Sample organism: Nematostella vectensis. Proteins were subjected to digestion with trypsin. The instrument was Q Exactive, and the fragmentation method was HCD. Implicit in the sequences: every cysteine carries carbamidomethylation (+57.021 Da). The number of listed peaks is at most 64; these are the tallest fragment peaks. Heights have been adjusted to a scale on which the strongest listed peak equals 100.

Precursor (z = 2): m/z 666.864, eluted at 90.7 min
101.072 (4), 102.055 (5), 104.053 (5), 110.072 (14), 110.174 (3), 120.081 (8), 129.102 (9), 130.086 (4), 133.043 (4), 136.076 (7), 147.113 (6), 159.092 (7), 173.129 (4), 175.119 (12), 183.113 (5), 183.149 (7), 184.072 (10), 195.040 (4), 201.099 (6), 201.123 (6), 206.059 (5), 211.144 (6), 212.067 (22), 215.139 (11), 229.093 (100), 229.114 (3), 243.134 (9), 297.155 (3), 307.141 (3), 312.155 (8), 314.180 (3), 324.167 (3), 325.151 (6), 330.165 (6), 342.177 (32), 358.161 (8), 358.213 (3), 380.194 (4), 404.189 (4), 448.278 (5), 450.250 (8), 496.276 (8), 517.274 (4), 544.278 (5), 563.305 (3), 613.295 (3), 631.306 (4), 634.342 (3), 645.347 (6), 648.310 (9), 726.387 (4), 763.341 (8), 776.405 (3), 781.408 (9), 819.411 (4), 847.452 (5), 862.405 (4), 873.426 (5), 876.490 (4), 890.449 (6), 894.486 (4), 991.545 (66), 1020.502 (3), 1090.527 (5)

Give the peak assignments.
147.113 y1, 448.278 y4, 563.305 y5, 634.342 y6, 781.408 y7, 894.486 y8, 991.545 y9, 496.276 y9 2+, 229.093 b2, 342.177 b3, 129.102 y1-H2O, 130.086 y1-NH3, 876.490 y8-H2O, 212.067 b2-NH3, 324.167 b3-H2O, 325.151 b3-NH3, 201.099 a2, 314.180 a3, 173.129 internal-SI-CO, 183.113 internal-SI-H2O, 183.149 internal-IP-CO, 201.123 internal-SI, 211.144 internal-IP, 215.139 internal-IT, 358.213 internal-PIF, 544.278 internal-PIFAD, 631.306 internal-PIFADS, 120.081 immonium F

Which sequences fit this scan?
{"NNIPIFADSITK": "99%"}

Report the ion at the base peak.
At m/z 229.093 the ion is b2, which denotes the first 2 residues (NN), charge 1+.

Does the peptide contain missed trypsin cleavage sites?
The peptide contains none.